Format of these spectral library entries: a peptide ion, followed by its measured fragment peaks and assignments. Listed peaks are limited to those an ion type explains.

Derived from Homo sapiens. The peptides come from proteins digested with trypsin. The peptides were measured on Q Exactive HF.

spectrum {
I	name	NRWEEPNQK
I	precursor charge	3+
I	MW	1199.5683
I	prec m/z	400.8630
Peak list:
peak(129.1023, 43)[y1-H2O] peak(147.1126, 30)[y1] peak(159.0920, 26)[Imm-W] peak(212.1026, 36)[internal PN] peak(243.1103, 9)[internal NQ] peak(258.1430, 41)[y2-NH3] peak(271.1519, 59)[b2] peak(275.1741, 14)[y2]
peak(340.1619, 26)[internal PNQ] peak(389.2136, 38)[y3] peak(429.2312, 15)[a3] peak(457.2256, 37)[b3] peak(486.2667, 100)[y4] peak(558.2778, 32)[a4] peak(569.2536, 9)[b4-NH3] peak(586.2730, 91)[b4]
peak(597.3008, 19)[y5-H2O] peak(715.3121, 19)[b5]
}
How sure: near certain, 99%

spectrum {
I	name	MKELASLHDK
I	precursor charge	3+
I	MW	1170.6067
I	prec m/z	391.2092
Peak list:
peak(110.0711, 40)[Imm-H] peak(129.1022, 100)[y1-H2O] peak(147.1125, 39)[y1] peak(262.1409, 14)[y2] peak(300.1612, 7)[y5^2] peak(335.6823, 6)[y6^2] peak(338.1810, 8)[internal SLH] peak(399.1972, 32)[y3]
peak(512.2833, 12)[y4] peak(599.3125, 25)[y5] peak(670.3530, 22)[y6] peak(783.4436, 6)[y7] peak(912.4774, 6)[y8]
}
How sure: near certain, 99%